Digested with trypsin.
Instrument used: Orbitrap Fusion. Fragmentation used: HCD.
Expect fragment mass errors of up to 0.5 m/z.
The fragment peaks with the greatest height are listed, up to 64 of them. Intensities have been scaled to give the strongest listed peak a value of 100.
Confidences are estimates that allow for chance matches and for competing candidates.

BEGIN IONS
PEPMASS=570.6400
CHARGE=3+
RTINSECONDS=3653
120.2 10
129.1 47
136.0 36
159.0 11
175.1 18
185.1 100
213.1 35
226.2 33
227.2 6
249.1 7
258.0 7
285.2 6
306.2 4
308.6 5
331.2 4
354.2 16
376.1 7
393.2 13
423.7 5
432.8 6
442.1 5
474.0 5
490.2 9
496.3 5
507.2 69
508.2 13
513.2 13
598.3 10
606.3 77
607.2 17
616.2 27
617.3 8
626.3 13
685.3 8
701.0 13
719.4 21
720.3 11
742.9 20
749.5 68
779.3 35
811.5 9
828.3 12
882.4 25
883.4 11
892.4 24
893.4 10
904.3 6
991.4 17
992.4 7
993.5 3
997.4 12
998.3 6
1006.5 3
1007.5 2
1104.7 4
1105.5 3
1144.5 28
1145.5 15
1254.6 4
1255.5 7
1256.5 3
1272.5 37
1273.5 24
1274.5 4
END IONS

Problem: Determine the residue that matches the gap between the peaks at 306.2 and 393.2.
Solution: The two peaks differ by 87.0; this matches serine (S), residue mass 87.0.

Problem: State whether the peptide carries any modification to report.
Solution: Negative.

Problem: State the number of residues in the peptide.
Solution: 14 amino acid residues.

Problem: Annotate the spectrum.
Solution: 175.1 y1 +R; 306.2 y2 +M; 393.2 y3 +S; 507.2 y4 +N; 606.3 y5 +V; 719.4 y6 +L; 882.4 y7 +Y; 997.4 y8 +D; 1144.5 y9 +F; 1272.5 y10 +Q; 701.0 y11++ +K; 749.5 y12++ +P; 213.1 b2 +LV; 828.3 b7; 991.4 b8 +Y; 496.3 b8++; 1104.7 b9 +L; 376.1 y3-NH3; 432.8 y7-H2O++; 1254.6 y10-H2O; 1255.5 y10-NH3; 185.1 a2; 490.2 y4-NH3 or y8-H2O++; 120.2 immonium F; 136.0 immonium Y; 508.2 y4 isotope; 607.2 y5 isotope; 720.3 y6 isotope; 883.4 y7 isotope; 992.4 b8 isotope; 998.3 y8 isotope; 1105.5 b9 isotope; 1145.5 y9 isotope; 1256.5 y10-NH3 isotope; 1273.5 y10 isotope

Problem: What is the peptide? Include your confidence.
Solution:
1) LVPKQFDYLVNSMR | 99%

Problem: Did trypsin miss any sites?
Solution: 1; cleavage was missed after K4.

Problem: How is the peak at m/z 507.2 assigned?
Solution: m/z 507.2 is due to y4, that is, the last 4 residues (NSMR), charge 1+.